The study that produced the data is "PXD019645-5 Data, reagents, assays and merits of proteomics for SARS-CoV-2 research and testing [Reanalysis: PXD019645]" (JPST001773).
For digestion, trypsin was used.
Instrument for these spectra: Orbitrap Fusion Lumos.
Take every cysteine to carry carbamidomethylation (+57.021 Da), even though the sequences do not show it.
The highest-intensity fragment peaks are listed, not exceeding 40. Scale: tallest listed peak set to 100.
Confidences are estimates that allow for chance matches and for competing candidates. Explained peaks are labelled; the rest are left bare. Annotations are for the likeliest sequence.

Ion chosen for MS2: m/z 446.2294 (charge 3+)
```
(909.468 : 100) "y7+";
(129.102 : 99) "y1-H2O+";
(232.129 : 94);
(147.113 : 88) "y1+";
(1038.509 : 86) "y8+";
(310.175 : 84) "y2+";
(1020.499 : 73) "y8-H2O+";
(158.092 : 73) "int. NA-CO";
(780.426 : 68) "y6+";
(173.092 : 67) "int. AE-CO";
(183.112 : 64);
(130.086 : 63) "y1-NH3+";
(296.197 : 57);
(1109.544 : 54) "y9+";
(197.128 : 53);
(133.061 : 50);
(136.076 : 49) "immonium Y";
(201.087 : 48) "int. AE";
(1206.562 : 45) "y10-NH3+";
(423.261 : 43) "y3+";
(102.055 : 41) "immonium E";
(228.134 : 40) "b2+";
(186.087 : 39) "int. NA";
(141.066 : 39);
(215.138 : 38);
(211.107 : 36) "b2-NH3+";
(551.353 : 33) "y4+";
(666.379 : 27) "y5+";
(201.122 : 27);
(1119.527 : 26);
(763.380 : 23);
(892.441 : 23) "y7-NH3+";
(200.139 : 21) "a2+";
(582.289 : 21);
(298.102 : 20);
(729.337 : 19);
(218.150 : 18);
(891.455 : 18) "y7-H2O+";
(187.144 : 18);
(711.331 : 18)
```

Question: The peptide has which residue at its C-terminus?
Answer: Residue: lysine (K).

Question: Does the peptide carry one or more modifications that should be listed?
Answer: No modification to report.

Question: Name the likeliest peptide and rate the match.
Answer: LNAEENDKLYK, 99%

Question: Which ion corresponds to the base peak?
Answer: m/z 909.468 = y7+; the last 7 residues (ENDKLYK), charge 1+.

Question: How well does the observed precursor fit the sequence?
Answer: m/z calculated: 446.2296. Resulting error: -0.5 ppm.

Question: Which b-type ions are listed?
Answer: b2.

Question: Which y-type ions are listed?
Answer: y1, y2, y3, y4, y5, y6, y7, y8 and y9.